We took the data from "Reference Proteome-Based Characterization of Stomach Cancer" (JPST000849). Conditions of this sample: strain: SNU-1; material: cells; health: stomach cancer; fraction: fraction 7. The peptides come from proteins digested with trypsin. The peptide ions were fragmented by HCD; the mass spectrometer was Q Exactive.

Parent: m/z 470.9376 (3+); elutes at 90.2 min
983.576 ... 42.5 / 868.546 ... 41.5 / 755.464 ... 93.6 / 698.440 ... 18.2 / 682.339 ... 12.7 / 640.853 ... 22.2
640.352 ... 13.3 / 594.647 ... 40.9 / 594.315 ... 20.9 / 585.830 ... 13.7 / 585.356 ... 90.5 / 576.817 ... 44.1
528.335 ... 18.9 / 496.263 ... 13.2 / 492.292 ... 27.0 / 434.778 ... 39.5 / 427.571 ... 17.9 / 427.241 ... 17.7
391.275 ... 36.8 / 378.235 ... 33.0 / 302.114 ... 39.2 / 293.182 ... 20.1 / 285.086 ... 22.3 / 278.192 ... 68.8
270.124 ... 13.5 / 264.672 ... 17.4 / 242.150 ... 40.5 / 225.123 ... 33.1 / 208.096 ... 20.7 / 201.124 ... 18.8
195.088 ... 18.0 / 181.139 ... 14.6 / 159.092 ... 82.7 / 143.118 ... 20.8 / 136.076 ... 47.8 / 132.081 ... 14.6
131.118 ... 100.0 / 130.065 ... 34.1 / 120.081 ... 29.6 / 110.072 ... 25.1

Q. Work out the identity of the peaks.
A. y_1 181.139 | y_2 278.192 | y_3 391.275 | y_4 528.335 | y_4^2+ 264.672 | y_5 585.356 | y_5^2+ 293.182 | y_6 698.440 | y_7 755.464 | y_7^2+ 378.235 | y_8 868.546 | y_8^2+ 434.778 | y_9 983.576 | y_9^2+ 492.292 | b_2 242.150 | y_10-NH3^2+ 576.817 | y_11-H2O^2+ 640.352 | b_2-NH3 225.123 | internal GH 195.088 | internal WD 302.114 | immonium H 110.072 | immonium W 159.092

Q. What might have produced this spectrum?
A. LQWDLGLGHLPR[Label:13C(6)], 99%

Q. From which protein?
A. RRP12-like protein (RRP12, Q5JTH9), residues 404 to 415.

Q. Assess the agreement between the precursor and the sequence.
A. Using the theoretical m/z of 470.9364, one obtains an error of +2.5 ppm.

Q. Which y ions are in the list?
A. y1, y2, y3, y4, y5, y6, y7, y8 and y9.

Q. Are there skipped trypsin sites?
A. No.